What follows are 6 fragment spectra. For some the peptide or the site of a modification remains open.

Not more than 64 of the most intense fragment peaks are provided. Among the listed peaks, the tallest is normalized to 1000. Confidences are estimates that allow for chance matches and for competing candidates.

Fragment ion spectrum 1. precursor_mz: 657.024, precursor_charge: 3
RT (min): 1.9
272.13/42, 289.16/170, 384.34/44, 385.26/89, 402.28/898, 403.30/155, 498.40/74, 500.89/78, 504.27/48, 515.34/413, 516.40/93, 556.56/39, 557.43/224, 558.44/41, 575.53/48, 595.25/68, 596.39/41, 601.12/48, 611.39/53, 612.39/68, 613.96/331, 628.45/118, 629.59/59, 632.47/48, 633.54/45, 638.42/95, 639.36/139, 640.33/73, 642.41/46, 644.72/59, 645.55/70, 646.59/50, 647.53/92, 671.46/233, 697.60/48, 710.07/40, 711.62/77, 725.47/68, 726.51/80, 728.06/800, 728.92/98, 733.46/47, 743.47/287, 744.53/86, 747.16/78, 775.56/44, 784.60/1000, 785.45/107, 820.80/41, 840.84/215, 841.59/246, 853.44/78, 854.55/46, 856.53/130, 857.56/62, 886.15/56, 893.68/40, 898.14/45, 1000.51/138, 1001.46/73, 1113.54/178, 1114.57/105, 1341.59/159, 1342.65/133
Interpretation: TPPVGE(me)EEFLLDLLINR
Assignment confidence: 60%
Other possibilities: TPPVGEEE(me)FLLDLLINR - 15%; TPPVGEE(me)EFLLDLLINR - 10%; something else - 15%
Matched peaks for the first candidate:
272.13: y2-NH3
289.16: y2
384.34: y3-H2O
385.26: y3-NH3
402.28: y3
403.30: y3 isotope
498.40: y4-NH3
500.89: b9++
515.34: y4
516.40: y4 isotope
557.43: b10++
595.25: b6
611.39: y5-NH3
613.96: b11++
628.45: y5
629.59: y5 isotope
671.46: b12++
725.47: y6-H2O
726.51: y6-NH3
728.06: b13++
743.47: y6
744.53: y6 isotope
775.56: b14-H2O++
784.60: b14++
840.84: b15++
853.44: b8
854.55: b8 isotope
856.53: y7
857.56: y7 isotope
886.15: y15++
898.14: b16++
1000.51: b9
1001.46: b9 isotope
1113.54: b10
1114.57: b10 isotope
1341.59: b12
1342.65: b12 isotope

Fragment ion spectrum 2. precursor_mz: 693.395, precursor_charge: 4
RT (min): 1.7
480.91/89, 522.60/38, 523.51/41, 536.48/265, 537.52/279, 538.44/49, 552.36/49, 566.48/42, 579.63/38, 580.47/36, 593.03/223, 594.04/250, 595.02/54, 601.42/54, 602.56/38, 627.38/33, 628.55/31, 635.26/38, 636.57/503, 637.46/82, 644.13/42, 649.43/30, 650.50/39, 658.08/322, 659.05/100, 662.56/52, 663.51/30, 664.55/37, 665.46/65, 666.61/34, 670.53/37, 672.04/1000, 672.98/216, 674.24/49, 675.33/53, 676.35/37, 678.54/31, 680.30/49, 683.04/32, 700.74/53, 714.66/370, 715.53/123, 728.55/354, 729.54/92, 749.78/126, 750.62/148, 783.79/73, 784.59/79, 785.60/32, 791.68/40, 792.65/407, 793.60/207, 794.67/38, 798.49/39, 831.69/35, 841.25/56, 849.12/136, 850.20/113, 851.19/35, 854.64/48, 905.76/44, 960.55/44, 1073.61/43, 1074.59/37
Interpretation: LPAHM(ox)VPVVLLQLASLPLSAN(deam)GKLDR picked at isotope +1
Assignment confidence: 35%
Other possibilities: something else - 65%
Matched peaks:
480.91: b9++
536.48: y10++
537.52: b10++
593.03: y11++
594.04: b11++
636.57: y12++
658.08: b12++
665.46: b6
666.61: b6 isotope
672.04: y13++
714.66: b13++
728.55: y14++
749.78: b14++
792.65: y15++
849.12: y16++
960.55: b9
1073.61: b10
1074.59: b10 isotope

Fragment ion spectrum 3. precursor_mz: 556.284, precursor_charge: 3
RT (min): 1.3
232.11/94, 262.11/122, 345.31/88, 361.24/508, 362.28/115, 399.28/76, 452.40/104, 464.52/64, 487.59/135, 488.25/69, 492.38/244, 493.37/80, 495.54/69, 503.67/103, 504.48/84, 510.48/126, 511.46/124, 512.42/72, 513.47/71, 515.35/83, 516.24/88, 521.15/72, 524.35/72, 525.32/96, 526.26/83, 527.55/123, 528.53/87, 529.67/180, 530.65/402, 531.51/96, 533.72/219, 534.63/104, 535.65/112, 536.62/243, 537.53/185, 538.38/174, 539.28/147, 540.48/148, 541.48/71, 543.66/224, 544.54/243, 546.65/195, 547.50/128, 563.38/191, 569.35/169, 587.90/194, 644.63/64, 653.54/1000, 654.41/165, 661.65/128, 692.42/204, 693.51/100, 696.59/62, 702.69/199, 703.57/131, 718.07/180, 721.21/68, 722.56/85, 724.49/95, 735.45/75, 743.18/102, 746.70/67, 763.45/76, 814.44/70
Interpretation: NFVPAPNYAEAFLGR picked at isotope +1
Assignment confidence: 99%
Matched peaks:
232.11: y2
262.11: b2
345.31: y3
361.24: b3
362.28: b3 isotope
452.40: b8++
492.38: y4
493.37: y4 isotope
563.38: y5
569.35: y10++
587.90: b11++
653.54: y12++
661.65: b12++
692.42: y6
693.51: y6 isotope
718.07: b13++
763.45: y7

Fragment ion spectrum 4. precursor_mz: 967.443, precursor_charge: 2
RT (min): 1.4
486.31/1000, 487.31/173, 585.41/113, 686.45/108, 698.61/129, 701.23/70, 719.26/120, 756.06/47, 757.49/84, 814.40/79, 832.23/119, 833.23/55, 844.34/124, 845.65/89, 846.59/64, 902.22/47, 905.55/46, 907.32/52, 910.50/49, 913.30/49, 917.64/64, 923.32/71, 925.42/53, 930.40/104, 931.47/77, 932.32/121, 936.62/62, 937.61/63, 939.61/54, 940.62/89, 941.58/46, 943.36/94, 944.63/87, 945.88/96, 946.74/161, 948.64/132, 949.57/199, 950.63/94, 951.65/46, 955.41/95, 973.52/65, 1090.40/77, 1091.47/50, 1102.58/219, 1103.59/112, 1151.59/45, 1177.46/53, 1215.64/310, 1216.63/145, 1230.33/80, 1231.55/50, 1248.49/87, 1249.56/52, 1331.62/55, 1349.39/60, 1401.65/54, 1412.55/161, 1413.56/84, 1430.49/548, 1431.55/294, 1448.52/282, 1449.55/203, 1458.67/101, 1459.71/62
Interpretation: N(deam)GGDMGWLEESATVPELK
Assignment confidence: 90%
Matched peaks:
486.31: y4
585.41: y5
686.45: y6
701.23: b7-H2O
719.26: b7
757.49: y7
814.40: b8-H2O
832.23: b8
833.23: b8 isotope
844.34: y8
943.36: b9-H2O
973.52: y9
1090.40: b10
1091.47: b10 isotope
1102.58: y10
1103.59: y10 isotope
1177.46: b11
1215.64: y11
1216.63: y11 isotope
1248.49: b12
1249.56: b12 isotope
1331.62: b13-H2O
1349.39: b13
1401.65: y12
1430.49: b14-H2O
1448.52: b14
1449.55: b14 isotope
1458.67: y13
1459.71: y13 isotope

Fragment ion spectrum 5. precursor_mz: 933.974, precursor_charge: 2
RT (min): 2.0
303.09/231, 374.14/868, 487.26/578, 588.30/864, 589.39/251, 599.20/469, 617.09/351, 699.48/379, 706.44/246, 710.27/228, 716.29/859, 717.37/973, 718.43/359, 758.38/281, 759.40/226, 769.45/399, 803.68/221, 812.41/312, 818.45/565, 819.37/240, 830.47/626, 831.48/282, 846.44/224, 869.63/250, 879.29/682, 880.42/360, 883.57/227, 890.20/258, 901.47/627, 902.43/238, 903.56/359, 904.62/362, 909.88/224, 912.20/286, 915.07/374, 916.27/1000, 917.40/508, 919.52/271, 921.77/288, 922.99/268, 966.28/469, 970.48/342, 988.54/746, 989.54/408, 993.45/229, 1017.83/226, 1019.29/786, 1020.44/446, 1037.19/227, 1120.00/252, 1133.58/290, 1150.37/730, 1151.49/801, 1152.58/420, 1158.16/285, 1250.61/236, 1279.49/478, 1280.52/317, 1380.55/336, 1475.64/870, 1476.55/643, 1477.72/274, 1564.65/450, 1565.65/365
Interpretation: (fo)-STAESIVYSALETLAQR
Assignment confidence: 90%
Matched peaks:
303.09: y2
374.14: y3
487.26: y4
588.30: y5
589.39: y5 isotope
599.20: b6-H2O
617.09: b6
716.29: b7
717.37: y6
718.43: y6 isotope
830.47: y7
831.48: y7 isotope
879.29: b8
880.42: b8 isotope
883.57: y8-H2O
901.47: y8
902.43: y8 isotope
966.28: b9
988.54: y9
989.54: y9 isotope
1037.19: b10
1133.58: y10-H2O
1150.37: b11
1151.49: y10
1152.58: y10 isotope
1250.61: y11
1279.49: b12
1280.52: b12 isotope
1380.55: b13
1475.64: b14-H2O
1476.55: b14-H2O isotope
1564.65: b15
1565.65: b15 isotope

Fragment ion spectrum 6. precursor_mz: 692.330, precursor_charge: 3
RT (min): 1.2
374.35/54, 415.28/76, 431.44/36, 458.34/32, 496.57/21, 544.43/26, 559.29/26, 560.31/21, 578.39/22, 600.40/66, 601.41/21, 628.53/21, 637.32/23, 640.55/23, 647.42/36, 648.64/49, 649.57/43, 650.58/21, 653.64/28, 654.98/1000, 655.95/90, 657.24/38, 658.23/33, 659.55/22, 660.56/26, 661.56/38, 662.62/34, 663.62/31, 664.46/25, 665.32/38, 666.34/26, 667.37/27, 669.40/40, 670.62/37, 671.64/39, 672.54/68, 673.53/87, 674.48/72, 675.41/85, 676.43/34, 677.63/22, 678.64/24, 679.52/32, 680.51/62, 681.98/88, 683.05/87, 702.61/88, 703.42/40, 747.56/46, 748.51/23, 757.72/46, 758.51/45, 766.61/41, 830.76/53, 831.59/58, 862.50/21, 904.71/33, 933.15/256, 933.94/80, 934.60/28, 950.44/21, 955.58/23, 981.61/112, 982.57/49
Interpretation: IPGFEQPWEEDFGKPE(me)R
Assignment confidence: 80%
Other possibilities: IPGFEQPWEEDFGK(me)PER - 5%; something else - 15%
Matched peaks for the first candidate:
600.40: y5
601.41: y5 isotope
654.98: y16+++
702.61: y11++
862.50: y7
933.15: y15++
955.58: b8
981.61: y16++

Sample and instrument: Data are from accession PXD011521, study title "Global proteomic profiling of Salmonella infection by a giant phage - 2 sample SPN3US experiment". Proteins were digested with trypsin. Spectra from LTQ Orbitrap Velos. Fragment masses are of low resolution, good to about 0.5 m/z.